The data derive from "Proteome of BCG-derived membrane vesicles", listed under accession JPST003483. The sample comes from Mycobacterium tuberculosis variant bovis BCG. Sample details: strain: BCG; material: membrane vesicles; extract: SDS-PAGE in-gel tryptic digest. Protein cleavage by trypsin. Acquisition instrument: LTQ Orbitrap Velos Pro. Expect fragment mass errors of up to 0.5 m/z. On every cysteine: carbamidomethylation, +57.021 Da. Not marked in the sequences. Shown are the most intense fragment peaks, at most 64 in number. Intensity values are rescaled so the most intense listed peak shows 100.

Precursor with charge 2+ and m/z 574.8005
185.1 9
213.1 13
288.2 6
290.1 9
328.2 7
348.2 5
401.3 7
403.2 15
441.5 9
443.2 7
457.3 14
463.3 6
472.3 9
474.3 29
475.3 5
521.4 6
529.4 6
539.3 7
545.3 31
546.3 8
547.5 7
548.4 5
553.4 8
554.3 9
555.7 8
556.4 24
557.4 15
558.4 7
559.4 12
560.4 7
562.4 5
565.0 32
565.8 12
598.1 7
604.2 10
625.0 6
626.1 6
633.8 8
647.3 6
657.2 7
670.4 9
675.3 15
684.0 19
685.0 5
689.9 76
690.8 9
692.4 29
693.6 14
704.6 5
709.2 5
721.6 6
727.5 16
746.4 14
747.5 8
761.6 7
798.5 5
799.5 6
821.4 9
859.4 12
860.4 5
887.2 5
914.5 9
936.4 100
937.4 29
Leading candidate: IVDEFAAIDR, firm, 99%
Molecular formula: C51H81N13O17; Theoretical neutral mass: 1147.5873 Da; Mass error: -0.8 ppm; Cleavages seen: 7 of 9; Taxon: Mycobacterium tuberculosis; Cleavage: one end was not made by the enzyme; Order not shown by the fragments: I1-V2, D9-R10
Interpreted peaks: 936.4: y8, 545.3: y5, 692.4: y6, 937.4: y8 isotope, 474.3: y4, 675.3: b6, 403.2: y3, 457.3: b4, 746.4: b7, 213.1: b2, 859.4: b8, 604.2: b5, 290.1: y2, 821.4: y7, 185.1: a2, 747.5: b7 isotope, 546.3: y5 isotope, 657.2: b6-H2O, 328.2: b3, 647.3: a6, 860.4: b8 isotope, 475.3: y4 isotope